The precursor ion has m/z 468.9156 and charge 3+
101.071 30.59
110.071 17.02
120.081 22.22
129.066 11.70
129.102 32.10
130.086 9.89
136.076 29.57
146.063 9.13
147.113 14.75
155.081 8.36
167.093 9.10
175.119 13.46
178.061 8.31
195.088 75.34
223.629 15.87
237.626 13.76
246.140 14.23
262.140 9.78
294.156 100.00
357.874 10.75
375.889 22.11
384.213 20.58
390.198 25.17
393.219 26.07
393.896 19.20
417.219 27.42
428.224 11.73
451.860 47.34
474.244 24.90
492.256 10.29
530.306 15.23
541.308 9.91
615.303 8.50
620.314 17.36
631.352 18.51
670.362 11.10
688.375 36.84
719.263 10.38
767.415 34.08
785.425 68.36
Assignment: GHVPTQPGTLNQR
Match probability: 99%
Modified residues: none; Mass error: -1.4 ppm; Explained intensity: 63%; Bond coverage: 9 of 12; Protein's organism: Felis catus; Order taken from the database: G1-H2, P4-T5, N11-Q12
Marked peaks:
m/z 101.071: imm(Q)
m/z 110.071: imm(H)
m/z 155.081: internal PG
m/z 167.093: a2
m/z 175.119: y1
m/z 195.088: b2
m/z 237.626: b5-18^2+
m/z 294.156: b3
m/z 384.213: y7-18^2+
m/z 393.219: y7^2+
m/z 417.219: y3
m/z 474.244: b5-18
m/z 492.256: b5
m/z 530.306: y4
m/z 620.314: b6
m/z 631.352: y5
m/z 670.362: y6-18
m/z 688.375: y6
m/z 767.415: y7-18
m/z 785.425: y7

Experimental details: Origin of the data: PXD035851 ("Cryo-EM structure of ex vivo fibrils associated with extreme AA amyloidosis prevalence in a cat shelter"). Organism: Felis catus. The sample: strain: domestic short hair; material: kidney; health: AA amyloidosis with renal failure; setting: animal shelter. Proteolytic enzyme: trypsin. Fragmentation by HCD; spectra measured on Q Exactive.